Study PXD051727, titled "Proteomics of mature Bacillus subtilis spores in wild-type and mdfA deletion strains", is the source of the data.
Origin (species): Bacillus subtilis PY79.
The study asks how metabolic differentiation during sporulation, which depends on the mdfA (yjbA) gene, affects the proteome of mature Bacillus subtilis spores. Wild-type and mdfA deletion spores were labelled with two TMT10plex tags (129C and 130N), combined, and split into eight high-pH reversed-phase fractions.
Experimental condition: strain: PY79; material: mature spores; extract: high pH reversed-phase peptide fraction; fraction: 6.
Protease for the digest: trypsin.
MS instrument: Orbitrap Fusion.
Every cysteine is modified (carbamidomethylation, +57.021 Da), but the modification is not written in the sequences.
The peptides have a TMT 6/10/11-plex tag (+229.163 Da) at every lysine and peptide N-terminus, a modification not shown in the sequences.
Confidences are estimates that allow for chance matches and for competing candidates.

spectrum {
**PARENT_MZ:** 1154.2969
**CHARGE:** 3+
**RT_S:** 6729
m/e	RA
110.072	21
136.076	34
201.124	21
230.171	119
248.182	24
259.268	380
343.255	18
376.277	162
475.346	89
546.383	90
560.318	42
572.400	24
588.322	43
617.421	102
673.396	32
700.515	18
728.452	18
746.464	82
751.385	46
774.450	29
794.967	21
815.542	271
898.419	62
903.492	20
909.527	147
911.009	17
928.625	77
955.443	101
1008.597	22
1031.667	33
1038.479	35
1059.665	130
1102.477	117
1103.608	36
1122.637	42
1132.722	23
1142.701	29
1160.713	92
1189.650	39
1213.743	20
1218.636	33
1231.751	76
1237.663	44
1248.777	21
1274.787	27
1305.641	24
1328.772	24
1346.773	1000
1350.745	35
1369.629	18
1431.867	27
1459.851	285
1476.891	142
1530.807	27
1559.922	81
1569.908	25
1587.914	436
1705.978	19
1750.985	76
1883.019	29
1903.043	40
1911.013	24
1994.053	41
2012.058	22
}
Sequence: IKDLMTADLQYCTVLDNVYEAAVK
Reliability: 0.99
Calculated monoisotopic mass: 3459.8602 Da
Error: +2.5 ppm
Cleavages seen: 23 of 23
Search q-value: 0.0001
From protein: Uncharacterized protein YlbB (ylbB, O34682)
Taxon: Bacillus subtilis
Fragment ions:
376.277	y1 +K
475.346	y2 +V
546.383	y3 +A
617.421	y4 +A
746.464	y5 +E
909.527	y6 +Y
1008.597	y7 +V
1122.637	y8 +N
1237.663	y9 +D
1350.745	y10 +L
343.255	b1 +I
700.515	b2 +K
815.542	b3 +D
928.625	b4 +L
1059.665	b5 +M
1160.713	b6 +T
1231.751	b7 +A
1346.773	b8 +D
1459.851	b9 +L
1587.914	b10 +Q
1750.985	b11 +Y
1911.013	b12 +C
2012.058	b13 +T
728.452	y5-18
1142.701	b6-18
1213.743	b7-18
1328.772	b8-18
1569.908	b10-18
1994.053	b13-18
1103.608	b15-18^2
1218.636	b17-17^2
1031.667	a5
1132.722	a6
1431.867	a9
1559.922	a10
1883.019	a12
201.124	internal-TV
136.076	immonium Y
230.171	tag ion